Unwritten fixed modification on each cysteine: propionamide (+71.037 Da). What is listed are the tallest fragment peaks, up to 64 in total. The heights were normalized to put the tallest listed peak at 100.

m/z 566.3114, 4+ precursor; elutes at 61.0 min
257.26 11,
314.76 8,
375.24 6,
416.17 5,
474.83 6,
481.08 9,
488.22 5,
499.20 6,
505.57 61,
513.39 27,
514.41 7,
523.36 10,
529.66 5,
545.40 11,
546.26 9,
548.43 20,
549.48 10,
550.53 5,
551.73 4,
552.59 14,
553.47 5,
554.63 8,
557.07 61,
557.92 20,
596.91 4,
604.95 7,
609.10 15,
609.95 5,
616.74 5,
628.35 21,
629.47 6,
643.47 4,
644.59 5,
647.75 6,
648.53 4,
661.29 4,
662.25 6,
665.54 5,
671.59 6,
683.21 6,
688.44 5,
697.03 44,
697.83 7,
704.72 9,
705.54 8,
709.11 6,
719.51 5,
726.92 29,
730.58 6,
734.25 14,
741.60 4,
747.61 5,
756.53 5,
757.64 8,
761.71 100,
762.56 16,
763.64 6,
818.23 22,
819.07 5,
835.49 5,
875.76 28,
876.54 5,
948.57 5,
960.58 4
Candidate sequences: {"DKETFAIAPHIAGGIIDPAGLR": "90%"}
Mods: none; Theoretical neutral mass: 2261.2168 Da
Peak labels:
* 257.26 = y5 2+
* 416.17 = y4
* 513.39 = y5
* 514.41 = y5 13C
* 628.35 = y6
* 629.47 = y6 13C
* 697.03 = b21 3+
* 704.72 = b14 2+
* 761.71 = b15 2+
* 818.23 = b16 2+
* 875.76 = b17 2+

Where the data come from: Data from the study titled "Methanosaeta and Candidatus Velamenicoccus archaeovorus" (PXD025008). Conditions of this sample: run type: fraction series; organism: Methanosaeta and Candidatus Velamenicoccus archaeovorus (enrichment culture); material: cells; medium: methanogenic medium with limonene as carbon source; fraction: gel slice 10. For digestion, trypsin was used. Run on LTQ Orbitrap Velos, fragmented with CID. Fragment masses are of low resolution, good to about 0.5 m/z.